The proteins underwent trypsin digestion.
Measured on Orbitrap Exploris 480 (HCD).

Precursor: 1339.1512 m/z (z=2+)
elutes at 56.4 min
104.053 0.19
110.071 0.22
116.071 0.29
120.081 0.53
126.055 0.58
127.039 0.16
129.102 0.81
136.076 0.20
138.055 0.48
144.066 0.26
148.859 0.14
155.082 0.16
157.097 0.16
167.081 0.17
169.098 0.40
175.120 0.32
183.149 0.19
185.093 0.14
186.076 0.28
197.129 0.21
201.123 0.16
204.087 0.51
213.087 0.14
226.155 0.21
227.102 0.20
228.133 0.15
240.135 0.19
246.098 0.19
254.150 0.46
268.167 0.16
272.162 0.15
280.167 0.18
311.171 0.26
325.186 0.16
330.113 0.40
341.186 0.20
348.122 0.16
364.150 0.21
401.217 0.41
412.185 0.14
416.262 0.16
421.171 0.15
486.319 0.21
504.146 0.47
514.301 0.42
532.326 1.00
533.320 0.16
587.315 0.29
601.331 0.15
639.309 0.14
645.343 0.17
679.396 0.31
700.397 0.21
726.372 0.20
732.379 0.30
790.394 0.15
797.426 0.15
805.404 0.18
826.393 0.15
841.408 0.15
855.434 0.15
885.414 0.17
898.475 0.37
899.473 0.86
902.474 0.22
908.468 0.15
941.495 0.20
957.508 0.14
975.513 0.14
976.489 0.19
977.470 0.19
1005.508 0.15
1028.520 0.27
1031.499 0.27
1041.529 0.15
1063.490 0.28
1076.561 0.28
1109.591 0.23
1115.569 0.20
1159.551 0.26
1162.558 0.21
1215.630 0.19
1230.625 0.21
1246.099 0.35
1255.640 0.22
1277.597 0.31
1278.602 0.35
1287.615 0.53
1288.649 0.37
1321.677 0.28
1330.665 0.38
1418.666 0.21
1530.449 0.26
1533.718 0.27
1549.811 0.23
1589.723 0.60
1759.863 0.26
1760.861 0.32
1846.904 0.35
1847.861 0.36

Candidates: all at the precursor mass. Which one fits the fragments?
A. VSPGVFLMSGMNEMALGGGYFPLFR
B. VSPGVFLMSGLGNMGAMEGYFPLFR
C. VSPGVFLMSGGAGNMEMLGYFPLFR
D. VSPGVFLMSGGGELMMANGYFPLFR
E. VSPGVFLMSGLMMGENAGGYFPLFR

B. Totals of matched b and y ions: 10 for A, 15 for B, 10 for C, 10 for D and 11 for E.

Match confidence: high
Explained peaks: y4 532.326, y7 899.473, y14 1589.723, imm F 120.081, y11 1287.615, internal-PGV 254.150, internal-PGVFL 514.301, internal-PGVF 401.217, b2-H2O 169.098, parent-NH3(2+) 1330.665, y23(2+) 1246.099, y1 175.120, y16+i 1760.861, y5 679.396, b6 587.315, y8 1028.520, y16 1759.863, y9 1159.551, y12 1418.666, b7 700.397, imm Y 136.076, b4 341.186, imm M 104.053, internal-PGVFLM 645.343, internal-GLG 228.133, b10 975.513